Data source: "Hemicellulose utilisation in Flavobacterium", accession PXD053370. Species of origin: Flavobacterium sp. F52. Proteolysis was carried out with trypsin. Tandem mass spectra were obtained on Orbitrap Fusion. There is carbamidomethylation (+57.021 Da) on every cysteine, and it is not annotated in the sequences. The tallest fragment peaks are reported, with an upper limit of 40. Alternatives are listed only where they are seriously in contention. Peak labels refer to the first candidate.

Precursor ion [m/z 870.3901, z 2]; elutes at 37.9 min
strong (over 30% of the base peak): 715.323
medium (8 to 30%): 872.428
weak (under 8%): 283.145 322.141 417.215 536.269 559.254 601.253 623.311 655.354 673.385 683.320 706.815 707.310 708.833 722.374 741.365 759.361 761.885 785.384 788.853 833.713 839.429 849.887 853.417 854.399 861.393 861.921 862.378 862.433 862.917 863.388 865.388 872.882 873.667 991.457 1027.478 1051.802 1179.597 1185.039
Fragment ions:
m/z 655.354: y5
m/z 715.323: y12 2+
m/z 788.853: y13 2+ +F
m/z 853.417: y7-H2O
m/z 854.399: y7-NH3
m/z 683.320: y12-CH4SO 2+
m/z 706.815: y12-NH3 2+
m/z 283.145: a2
m/z 861.393: precursor-H2O 2+
m/z 707.310: y12-NH3 2+ 13C
Candidate peptides:
1) YFPQDM[Oxidation]ATDYIGFR, about even, 60%
Measured neutral mass: 1738.766 Da